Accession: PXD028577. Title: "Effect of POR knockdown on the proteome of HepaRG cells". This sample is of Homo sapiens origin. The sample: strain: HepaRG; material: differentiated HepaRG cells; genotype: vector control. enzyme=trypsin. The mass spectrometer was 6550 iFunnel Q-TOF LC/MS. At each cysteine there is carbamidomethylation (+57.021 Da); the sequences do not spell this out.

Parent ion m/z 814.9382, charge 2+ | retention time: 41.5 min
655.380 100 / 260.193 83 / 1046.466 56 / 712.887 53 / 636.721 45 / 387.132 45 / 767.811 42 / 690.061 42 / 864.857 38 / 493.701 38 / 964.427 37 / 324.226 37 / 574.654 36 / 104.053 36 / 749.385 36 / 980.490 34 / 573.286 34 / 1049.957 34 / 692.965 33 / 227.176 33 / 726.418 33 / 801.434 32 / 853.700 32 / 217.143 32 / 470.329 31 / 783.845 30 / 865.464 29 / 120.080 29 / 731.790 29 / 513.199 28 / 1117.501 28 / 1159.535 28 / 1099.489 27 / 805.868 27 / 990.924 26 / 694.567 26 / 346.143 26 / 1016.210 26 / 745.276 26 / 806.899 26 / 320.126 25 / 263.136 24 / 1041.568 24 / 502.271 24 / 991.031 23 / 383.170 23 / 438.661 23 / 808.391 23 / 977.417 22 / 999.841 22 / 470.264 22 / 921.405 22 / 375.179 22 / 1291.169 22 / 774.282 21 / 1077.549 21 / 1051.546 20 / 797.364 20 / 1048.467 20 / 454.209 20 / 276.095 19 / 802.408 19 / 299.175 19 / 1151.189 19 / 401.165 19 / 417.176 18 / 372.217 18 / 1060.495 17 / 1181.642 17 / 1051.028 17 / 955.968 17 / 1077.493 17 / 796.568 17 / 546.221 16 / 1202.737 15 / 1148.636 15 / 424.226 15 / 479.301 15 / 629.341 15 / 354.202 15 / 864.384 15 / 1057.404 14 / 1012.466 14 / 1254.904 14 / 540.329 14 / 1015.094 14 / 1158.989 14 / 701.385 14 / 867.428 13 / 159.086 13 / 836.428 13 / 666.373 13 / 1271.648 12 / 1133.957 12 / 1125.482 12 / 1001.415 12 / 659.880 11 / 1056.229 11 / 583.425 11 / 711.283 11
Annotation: {"imm(F)": 120.080, "y2": 260.193, "b3": 320.126, "b4": 417.176, "y4": 470.329, "b5": 546.221, "y5": 583.425, "y11²⁺": 655.380, "y12²⁺": 712.887, "b9": 1046.466, "b10": 1159.535}
Sequence: FGDPECQVILPLLK [firm, 99%]
Mods: only the fixed ones
Monoisotopic mass: 1627.8644 Da
Mass error: -1.5 ppm
Share of listed intensity explained: 18%
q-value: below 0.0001
Precursor neutral mass: 1627.862 Da